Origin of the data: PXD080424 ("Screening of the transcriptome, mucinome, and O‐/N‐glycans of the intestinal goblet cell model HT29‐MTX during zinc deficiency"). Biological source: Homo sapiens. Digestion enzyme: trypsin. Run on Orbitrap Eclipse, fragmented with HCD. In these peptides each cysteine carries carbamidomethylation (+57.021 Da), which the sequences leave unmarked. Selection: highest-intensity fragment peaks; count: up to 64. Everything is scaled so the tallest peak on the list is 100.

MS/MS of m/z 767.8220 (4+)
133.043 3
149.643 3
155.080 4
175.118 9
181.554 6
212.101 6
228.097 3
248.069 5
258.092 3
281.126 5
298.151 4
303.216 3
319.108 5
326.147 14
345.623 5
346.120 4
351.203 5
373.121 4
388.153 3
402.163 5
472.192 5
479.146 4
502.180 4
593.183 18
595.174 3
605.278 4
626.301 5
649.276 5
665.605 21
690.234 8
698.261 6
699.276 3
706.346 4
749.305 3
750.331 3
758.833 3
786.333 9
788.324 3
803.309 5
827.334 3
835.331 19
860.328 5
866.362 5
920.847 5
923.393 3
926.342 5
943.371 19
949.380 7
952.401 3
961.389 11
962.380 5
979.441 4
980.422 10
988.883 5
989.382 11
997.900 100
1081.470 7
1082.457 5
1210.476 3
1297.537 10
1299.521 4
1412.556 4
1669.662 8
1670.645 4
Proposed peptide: SCACNPLGTIPGGNPCDSETGHCYCKR
Match confidence: 99%
Mods: only the fixed ones; Molecular formula: C121H190N40O44S5; Monoisotopic mass: 3067.2463 Da; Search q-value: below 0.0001; Protein: Laminin subunit beta-1 (LAMB1, P07942); Protein positions: 457-483; Species: Homo sapiens; Stretches of unproven order: S1-C2, G13-N14, P15-C16, S18-E19, Y24-C25
Assignments:
133.043 → imm(C(cam))
155.080 → internal PG
175.118 → y1
212.101 → internal NP
248.069 → b2
258.092 → internal PC
303.216 → y2
319.108 → b3
326.147 → internal PGGN
346.120 → internal ACN
373.121 → internal PCD
479.146 → b4
593.183 → b5
626.301 → y4
649.276 → y10^2+
665.605 → y17^3+
690.234 → b6
698.261 → y11-NH3^2+
786.333 → y5
803.309 → b7
835.331 → y13^2+
860.328 → b8
920.847 → y15^2+
923.393 → y6
943.371 → b9-H2O
949.380 → y16^2+
961.389 → b9
980.422 → y7
988.883 → y17-H2O^2+
989.382 → y17-NH3^2+
997.900 → y17^2+
1081.470 → y8
1297.537 → y10
1412.556 → y11
1669.662 → y13